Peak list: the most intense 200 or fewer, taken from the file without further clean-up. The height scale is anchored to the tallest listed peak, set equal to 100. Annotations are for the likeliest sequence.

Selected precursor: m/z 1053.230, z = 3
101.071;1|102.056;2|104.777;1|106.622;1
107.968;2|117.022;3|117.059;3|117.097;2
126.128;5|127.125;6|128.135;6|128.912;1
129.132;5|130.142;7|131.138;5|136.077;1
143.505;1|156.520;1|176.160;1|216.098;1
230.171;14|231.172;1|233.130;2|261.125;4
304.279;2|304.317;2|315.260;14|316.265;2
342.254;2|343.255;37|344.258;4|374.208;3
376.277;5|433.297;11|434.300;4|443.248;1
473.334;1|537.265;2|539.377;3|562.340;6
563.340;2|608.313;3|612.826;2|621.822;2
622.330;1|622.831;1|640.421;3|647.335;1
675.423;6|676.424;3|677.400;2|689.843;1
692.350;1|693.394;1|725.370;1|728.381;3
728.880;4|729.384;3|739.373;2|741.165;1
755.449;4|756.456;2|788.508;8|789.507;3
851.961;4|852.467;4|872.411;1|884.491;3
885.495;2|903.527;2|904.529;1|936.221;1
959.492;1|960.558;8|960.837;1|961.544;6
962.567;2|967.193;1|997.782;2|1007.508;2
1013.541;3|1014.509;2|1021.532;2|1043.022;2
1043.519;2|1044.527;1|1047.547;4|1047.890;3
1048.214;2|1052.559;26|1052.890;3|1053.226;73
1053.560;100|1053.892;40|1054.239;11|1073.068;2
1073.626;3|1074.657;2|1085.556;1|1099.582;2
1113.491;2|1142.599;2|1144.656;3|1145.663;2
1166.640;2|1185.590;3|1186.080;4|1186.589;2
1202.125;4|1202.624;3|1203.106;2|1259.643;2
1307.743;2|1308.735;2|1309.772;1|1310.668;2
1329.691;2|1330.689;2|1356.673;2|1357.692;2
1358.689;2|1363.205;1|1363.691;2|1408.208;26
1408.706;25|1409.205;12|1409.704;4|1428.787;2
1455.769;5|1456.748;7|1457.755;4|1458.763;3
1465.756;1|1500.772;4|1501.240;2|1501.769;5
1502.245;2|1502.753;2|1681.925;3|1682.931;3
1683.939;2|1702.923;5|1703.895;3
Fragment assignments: no ion series assigned
Suggested sequence: unidentified

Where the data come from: Derived from Rattus norvegicus. The sample: material: adenohypophysis; multiplexed conditions: negative control and GnRH (gonadorelin) treated. The digest was prepared with trypsin. Spectra were recorded on Q Exactive HF using HCD fragmentation.